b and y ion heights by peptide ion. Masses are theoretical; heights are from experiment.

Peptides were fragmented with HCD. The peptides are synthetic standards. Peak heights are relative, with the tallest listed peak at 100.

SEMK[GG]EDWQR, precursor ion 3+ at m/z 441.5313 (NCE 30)
175.119;31 "y1"
217.082;77 "b2"
245.132;3 "y3++"
295.634;1 "b4++"
303.178;50 "y2"
348.122;5 "b3"
488.236;24 "y6++"
489.257;80 "y3"
553.756;27 "y7++"
590.260;3 "b4"
604.284;70 "y4"
719.303;2 "b5"
733.326;100 "y5"
834.330;2 "b6"
975.464;14 "y6"

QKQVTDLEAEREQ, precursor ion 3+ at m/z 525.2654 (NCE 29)
147.076;30 "y1"
257.161;2 "b2"
316.654;7 "y5++"
350.685;9 "b6++"
385.219;4 "b3"
407.227;5 "b7++"
432.220;14 "y3"
471.748;5 "b8++"
484.288;3 "b4"
507.267;2 "b9++"
561.263;34 "y4"
585.336;2 "b5"
632.300;100 "y5"
700.362;18 "b6"
723.365;2 "y12++"
761.342;58 "y6"
813.446;5 "b7"
874.427;8 "y7"
942.489;2 "b8"
989.453;7 "y8"

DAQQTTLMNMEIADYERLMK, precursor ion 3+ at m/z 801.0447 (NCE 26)
147.113;7 "y1"
187.071;27 "b2"
315.130;25 "b3"
420.226;2 "y6++"
443.188;12 "b4"
544.236;8 "b5"
547.338;2 "y4"
634.321;3 "y10++"
756.863;16 "y12++"
758.368;6 "b7"
822.383;45 "y13++"
839.444;9 "y6"
878.925;38 "y14++"
929.449;67 "y15++"
954.471;8 "y7"
979.973;100 "y16++"
1025.508;11 "y8"
1044.002;66 "y17++"
1108.031;5 "y18++"
1138.593;6 "y9"

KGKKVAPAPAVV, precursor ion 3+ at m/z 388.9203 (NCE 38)
118.086;100 "y1"
186.124;45 "b2"
217.155;9 "y2"
306.713;3 "b6++"
314.219;12 "b3"
355.240;22 "b7++"
390.758;50 "b8++"
439.285;26 "b9++"
442.314;4 "b4"
474.803;8 "b10++"
541.382;5 "b5"
612.419;18 "b6"
709.472;15 "b7"
780.509;32 "b8"
851.535;6 "y9"
948.599;4 "b10"

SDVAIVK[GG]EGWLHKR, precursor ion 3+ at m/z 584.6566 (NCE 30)
175.119;10 "y1"
203.066;19 "b2"
302.135;25 "b3"
303.214;5 "y2"
373.172;16 "b4"
398.732;1 "y6++"
440.273;11 "y3"
463.254;3 "y7++"
486.256;4 "b5"
553.357;6 "y4"
584.323;48 "y8++"
585.324;12 "b6"
633.857;65 "y9++"
690.399;58 "y10++"
725.917;100 "y11++"
739.436;3 "y5"
775.452;32 "y12++"
796.458;12 "y6"
832.965;4 "y13++"
925.500;16 "y7"
1167.638;6 "y8"
1266.707;2 "y9"

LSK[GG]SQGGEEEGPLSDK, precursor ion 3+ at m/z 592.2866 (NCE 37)
147.113;23 "y1"
201.123;16 "b2"
262.140;26 "y2"
280.158;12 "y5++"
308.669;4 "y6++"
349.172;92 "y3"
443.261;8 "b3"
462.256;15 "y4"
559.309;49 "y5"
616.330;100 "y6"
658.352;4 "b5"
715.373;4 "b6"
745.373;49 "y7"
772.395;6 "b7"
874.415;35 "y8"
901.437;7 "b8"
1003.458;7 "y9"
1060.479;5 "y10"
1117.501;20 "y11"
1332.591;12 "y13"

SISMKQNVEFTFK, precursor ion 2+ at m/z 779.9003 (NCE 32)
147.113;88 "y1"
201.123;88 "b2"
288.155;100 "b3"
294.181;71 "y2"
395.229;53 "y3"
542.297;59 "y4"
570.806;41 "y9++"
671.340;53 "y5"
675.349;35 "b6"
679.842;65 "y11++"
736.384;29 "y12++"
884.451;65 "y7"
888.461;24 "b8"
1012.510;88 "y8"
1017.503;24 "b9"
1140.605;65 "y9"
1271.645;24 "y10"
1358.677;47 "y11"

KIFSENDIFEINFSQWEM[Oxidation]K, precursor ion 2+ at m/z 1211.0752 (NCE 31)
147.113;10 "y1"
242.186;10 "b2"
294.148;83 "y2"
389.255;40 "b3"
423.191;37 "y3"
476.287;13 "b4"
605.329;30 "b5"
609.270;63 "y4"
737.329;20 "y5"
824.361;47 "y6"
834.399;80 "b7"
947.483;73 "b8"
971.429;33 "y7"
999.983;10 "b16++"
1085.472;100 "y8"
1094.552;37 "b9"
1198.556;50 "y9"
1223.594;57 "b10"
1327.599;47 "y10"
1336.678;67 "b11"
1474.667;63 "y11"
1587.751;23 "y12"
1597.790;17 "b13"
1702.778;20 "y13"

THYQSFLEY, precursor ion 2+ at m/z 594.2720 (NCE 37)
182.081;100 "y1"
239.114;75 "b2"
309.138;3 "b5++"
311.124;3 "y2"
402.177;57 "b3"
530.236;28 "b4"
617.268;32 "b5"
764.336;26 "b6"
877.420;9 "b7"
1006.463;2 "b8"

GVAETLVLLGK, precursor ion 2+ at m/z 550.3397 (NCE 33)
147.113;6 "y1"
157.097;77 "b2"
204.134;42 "y2"
228.134;33 "b3"
317.218;44 "y3"
321.731;2 "y6++"
357.177;5 "b4"
372.255;2 "y7++"
430.302;54 "y4"
458.225;2 "b5"
529.371;40 "y5"
571.309;4 "b6"
642.455;32 "y6"
670.377;3 "b7"
743.503;92 "y7"
872.545;47 "y8"
943.582;100 "y9"

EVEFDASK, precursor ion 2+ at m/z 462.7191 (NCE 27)
147.113;11 "y1"
229.118;12 "b2"
234.145;32 "y2"
284.142;2 "y5++"
305.182;34 "y3"
348.664;2 "y6++"
398.198;2 "y7++"
420.209;60 "y4"
567.277;78 "y5"
696.320;100 "y6"
795.388;3 "y7"

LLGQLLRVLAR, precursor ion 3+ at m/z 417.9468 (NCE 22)
227.175;7 "b2"
420.793;1 "y7++"
484.822;1 "y8++"
513.333;100 "y9++"
569.875;31 "y10++"

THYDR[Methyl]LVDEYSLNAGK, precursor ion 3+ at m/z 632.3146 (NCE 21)
204.134;1 "y2"
239.114;34 "b2"
400.706;4 "b6++"
402.177;3 "b3"
450.240;21 "b7++"
507.754;12 "b8++"
572.275;12 "b9++"
589.330;7 "y6"
653.807;11 "b10++"
689.870;1 "y12++"
697.323;5 "b11++"
747.383;9 "y13++"
752.394;5 "y7"
810.886;3 "b13++"
828.915;100 "y14++"
846.405;4 "b14++"
874.916;3 "b15++"
881.436;6 "y8"
996.463;10 "y9"

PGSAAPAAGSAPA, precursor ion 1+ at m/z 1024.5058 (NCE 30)
155.081;2 "b2"
187.108;15 "y2"
242.114;9 "b3"
258.145;5 "y3"
313.151;34 "b4"
384.188;100 "b5"
402.198;3 "y5"
473.235;2 "y6"
481.241;22 "b6"
552.278;19 "b7"
623.315;14 "b8"
641.325;12 "y8"
680.336;9 "b9"
767.368;22 "b10"
838.405;40 "b11"
935.458;2 "b12"